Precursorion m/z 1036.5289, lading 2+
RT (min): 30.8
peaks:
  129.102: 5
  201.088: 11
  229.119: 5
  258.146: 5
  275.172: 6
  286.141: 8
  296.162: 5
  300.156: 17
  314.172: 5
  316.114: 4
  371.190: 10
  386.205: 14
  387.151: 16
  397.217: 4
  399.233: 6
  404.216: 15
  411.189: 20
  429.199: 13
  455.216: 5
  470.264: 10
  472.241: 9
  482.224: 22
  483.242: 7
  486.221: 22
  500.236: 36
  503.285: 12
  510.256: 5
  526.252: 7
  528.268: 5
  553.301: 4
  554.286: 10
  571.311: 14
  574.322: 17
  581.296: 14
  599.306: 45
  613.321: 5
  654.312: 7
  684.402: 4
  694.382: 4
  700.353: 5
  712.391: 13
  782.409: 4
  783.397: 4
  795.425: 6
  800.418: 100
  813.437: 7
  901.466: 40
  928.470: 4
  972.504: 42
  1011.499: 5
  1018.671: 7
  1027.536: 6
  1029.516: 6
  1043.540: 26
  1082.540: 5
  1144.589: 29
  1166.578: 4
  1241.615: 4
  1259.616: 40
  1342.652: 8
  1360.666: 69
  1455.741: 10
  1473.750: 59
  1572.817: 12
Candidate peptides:
1. EALDAVLTDTAATPEAVEQK (prob. 99%)
PTMs: none
Elemental formula: C88H146N22O35
Theoretical neutral mass: 2071.0321 Da
Mass error: +5.4 ppm
Share of listed intensity explained: 85%
Source protein: Zinc resistance-associated protein (DVU_0036, Q72G25)
Protein positions: 76-95
Measured neutral mass: 2071.043 Da
Stretches of unproven order: E1-A2, P14-E15, Q19-K20
Peak assignments: 129.102 [y1-18] | 201.088 [b2] | 229.119 [internal LD] | 258.146 [y2-17] | 275.172 [y2] | 286.141 [internal DAV] | 296.162 [b3-18] | 300.156 [internal ALD] | 314.172 [b3] | 386.205 [y3-18] | 404.216 [y3] | 411.189 [b4-18] | 429.199 [b4] | 472.241 [a5] | 482.224 [b5-18] | 500.236 [b5] | 503.285 [y4] | 526.252 [internal PEAVE] | 571.311 [a6] | 574.322 [y5] | 581.296 [b6-18] | 599.306 [b6] | 654.312 [internal PEAVEQ] | 694.382 [b7-18] | 712.391 [b7] | 782.409 [y7-18] | 783.397 [y7-17] | 795.425 [b8-18] | 800.418 [y7] | 813.437 [b8] | 901.466 [y8] | 928.470 [b9] | 972.504 [y9] | 1011.499 [b10-18] | 1029.516 [b10] | 1043.540 [y10] | 1082.540 [b11-18] | 1144.589 [y11] | 1241.615 [y12-18] | 1259.616 [y12] | 1342.652 [y13-18] | 1360.666 [y13] | 1455.741 [y14-18] | 1473.750 [y14] | 1572.817 [y15]

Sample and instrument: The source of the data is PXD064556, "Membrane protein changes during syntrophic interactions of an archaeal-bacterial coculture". Organisms in this study: Nitratidesulfovibrio vulgaris str. Hildenborough and Methanococcus maripaludis S2. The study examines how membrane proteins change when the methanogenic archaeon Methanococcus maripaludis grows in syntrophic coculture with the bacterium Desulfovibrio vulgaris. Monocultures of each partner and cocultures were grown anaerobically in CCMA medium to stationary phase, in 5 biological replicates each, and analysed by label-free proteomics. Experimental condition: material: whole cells; medium: CCMA medium, anaerobic, 37 °C; time: stationary phase. For digestion, trypsin was used. Instrument = Orbitrap Exploris 480; fragmentation = HCD.